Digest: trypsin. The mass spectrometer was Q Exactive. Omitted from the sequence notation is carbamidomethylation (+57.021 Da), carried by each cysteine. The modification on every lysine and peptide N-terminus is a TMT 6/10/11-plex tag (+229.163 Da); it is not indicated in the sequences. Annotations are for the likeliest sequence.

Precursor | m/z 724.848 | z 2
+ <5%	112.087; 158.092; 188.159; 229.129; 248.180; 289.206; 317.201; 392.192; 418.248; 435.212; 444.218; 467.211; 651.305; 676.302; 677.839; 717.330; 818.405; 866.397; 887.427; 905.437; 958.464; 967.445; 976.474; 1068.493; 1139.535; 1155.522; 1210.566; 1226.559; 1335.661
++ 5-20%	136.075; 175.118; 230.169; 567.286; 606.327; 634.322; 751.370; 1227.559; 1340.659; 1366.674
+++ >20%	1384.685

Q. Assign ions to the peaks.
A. 112.09 -> imm(R-NH3), 136.08 -> imm(Y), 158.09 -> y1-NH3, 175.12 -> y1, 229.13 -> y2-NH3, 230.17 -> whole tag, 289.21 -> a1, 317.20 -> b1, 392.19 -> y3-NH3, 418.25 -> b2, 567.29 -> y5, 606.33 -> a4, 634.32 -> b4, 651.31 -> y6-NH3, 751.37 -> y7-CH4SO, 818.41 -> b6-CH4SO, 866.40 -> y8-CH4SO, 905.44 -> b7-CH4SO, 967.45 -> y9-CH4SO, 976.47 -> b8-CH4SO, 1068.49 -> y10-CH4SO, 1139.54 -> b9-CH4SO

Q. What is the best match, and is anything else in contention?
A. STTDM[Oxidation]TSAYAR
Certainty: 99%
Alternatives: none

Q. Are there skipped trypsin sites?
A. Zero.